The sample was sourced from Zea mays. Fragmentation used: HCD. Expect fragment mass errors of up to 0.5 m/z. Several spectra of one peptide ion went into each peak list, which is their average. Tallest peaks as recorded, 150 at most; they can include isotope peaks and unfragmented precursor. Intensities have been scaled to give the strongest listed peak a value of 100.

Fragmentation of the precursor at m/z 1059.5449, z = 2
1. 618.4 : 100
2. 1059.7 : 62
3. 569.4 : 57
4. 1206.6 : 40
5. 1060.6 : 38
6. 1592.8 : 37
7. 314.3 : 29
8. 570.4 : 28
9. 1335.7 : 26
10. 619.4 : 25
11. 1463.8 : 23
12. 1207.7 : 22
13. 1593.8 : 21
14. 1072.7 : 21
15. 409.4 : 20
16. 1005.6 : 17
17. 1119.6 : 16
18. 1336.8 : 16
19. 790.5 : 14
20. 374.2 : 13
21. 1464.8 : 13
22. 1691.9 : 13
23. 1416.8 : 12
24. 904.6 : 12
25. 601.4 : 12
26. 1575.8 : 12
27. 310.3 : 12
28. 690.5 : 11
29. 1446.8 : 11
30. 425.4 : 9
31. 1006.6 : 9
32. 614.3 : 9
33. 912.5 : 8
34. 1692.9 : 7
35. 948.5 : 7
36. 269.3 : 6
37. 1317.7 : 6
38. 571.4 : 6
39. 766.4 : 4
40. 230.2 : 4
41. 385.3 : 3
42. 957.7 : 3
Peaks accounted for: 374.2 -> y3; 618.4 -> y5; 790.5 -> y7; 904.6 -> y8; 1005.6 -> y9; 1119.6 -> y10; 1206.6 -> y11; 1335.7 -> y12; 1463.8 -> y13; 1592.8 -> y14; 1691.9 -> y15; 314.3 -> b3; 912.5 -> b8; 601.4 -> y5-NH3; 1317.7 -> y12-H2O; 1446.8 -> y13-NH3; 1575.8 -> y14-NH3; 409.4 -> b4-H2O; 766.4 -> b7-NH3; 619.4 -> y5 isotope; 1006.6 -> y9 isotope; 1207.7 -> y11 isotope; 1336.8 -> y12 isotope; 1464.8 -> y13 isotope; 1593.8 -> y14 isotope; 1692.9 -> y15 isotope
Putative peptide: VLTLVEQESNTNTAPFAQR
Certainty: almost certain
Close rivals: none
Mods: none
Elemental formula: C91H148N26O32
Theoretical neutral mass: 2117.0753 Da